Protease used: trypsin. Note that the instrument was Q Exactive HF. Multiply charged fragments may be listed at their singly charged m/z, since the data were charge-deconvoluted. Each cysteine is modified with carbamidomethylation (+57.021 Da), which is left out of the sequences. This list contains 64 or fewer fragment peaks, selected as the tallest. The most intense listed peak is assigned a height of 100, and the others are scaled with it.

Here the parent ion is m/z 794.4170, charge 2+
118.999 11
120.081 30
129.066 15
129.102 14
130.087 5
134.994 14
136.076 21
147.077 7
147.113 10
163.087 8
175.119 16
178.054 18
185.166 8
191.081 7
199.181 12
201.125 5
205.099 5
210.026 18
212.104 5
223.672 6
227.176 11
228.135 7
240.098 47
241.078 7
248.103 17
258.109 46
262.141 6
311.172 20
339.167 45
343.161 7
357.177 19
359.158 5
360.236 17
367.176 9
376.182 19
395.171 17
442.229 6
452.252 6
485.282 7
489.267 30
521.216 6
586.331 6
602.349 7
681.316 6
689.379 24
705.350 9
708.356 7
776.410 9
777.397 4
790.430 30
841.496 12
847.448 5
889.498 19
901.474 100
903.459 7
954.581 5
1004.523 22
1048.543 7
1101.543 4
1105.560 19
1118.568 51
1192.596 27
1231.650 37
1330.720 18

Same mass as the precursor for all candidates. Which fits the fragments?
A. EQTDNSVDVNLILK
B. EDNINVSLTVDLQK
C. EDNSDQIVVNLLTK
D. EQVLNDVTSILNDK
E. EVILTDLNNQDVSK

Choice D, EQVLNDVTSILNDK.

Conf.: 0.99
Peak assignments: y1-H2O 129.102; y1-NH3 130.087; y1 147.113; int(IL-CO) 199.181; int(VT) 201.125; int(IL) 227.176; int(QV) 228.135; b2-H2O 240.098; b2-NH3 241.078; b2 258.109; y2 262.141; b3-H2O 339.167; int(LND) 343.161; b3 357.177; y3-NH3 359.158; y3 376.182; int(VLND) 442.229; b4-H2O 452.252; y4 489.267; y5 602.349; b6-H2O 681.316; y6 689.379; y7 790.430; y8 889.498; y9 1004.523; y10-NH3 1101.543; y10 1118.568; y11 1231.650; y12 1330.720